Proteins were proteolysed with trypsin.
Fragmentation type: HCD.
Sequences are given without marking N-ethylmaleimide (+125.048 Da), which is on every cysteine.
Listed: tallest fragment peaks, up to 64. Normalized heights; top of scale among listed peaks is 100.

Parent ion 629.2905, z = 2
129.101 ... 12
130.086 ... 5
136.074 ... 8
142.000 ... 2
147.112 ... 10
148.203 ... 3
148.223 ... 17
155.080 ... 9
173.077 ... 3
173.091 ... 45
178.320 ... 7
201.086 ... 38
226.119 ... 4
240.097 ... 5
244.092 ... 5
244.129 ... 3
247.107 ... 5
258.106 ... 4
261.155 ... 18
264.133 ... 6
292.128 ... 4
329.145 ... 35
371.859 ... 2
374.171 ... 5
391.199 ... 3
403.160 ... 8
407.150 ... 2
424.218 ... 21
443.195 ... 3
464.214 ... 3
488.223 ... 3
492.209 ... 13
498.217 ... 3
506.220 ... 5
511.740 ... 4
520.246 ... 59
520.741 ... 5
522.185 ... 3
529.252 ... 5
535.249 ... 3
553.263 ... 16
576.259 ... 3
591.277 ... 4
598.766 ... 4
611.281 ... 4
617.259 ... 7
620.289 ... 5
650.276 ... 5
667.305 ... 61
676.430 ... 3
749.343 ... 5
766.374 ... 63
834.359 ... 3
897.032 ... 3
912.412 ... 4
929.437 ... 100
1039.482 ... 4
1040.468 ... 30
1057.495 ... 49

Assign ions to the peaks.
y1 147.112
y2 261.155
y3 424.218
y4 553.263
y5 667.305
y6 766.374
y7 929.437
y8 1057.495
y8^2 529.252
b2 201.086
b3 329.145
b4 492.209
b5 591.277
b7 834.359
y1-H2O 129.101
y1-NH3 130.086
y2-NH3 244.129
y4-H2O 535.249
y5-NH3 650.276
y6-NH3 749.343
y7-NH3 912.412
y8-H2O 1039.482
y8-NH3 1040.468
y8-H2O^2 520.246
y8-NH3^2 520.741
a2 173.091
a4 464.214
parent-H2O^2 620.289
internal EQ-H2O 240.097
internal NE 244.092
internal EQ 258.106
internal QY-CO 264.133
internal QY 292.128
internal QYV 391.199
Y immonium 136.074

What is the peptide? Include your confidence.
AEQYVNEYNK (high, 99%)

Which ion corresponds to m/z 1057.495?
Ion: y8. m/z: 1057.495. Corresponds to the last 8 residues (QYVNEYNK), charge 1+.

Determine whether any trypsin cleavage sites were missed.
No.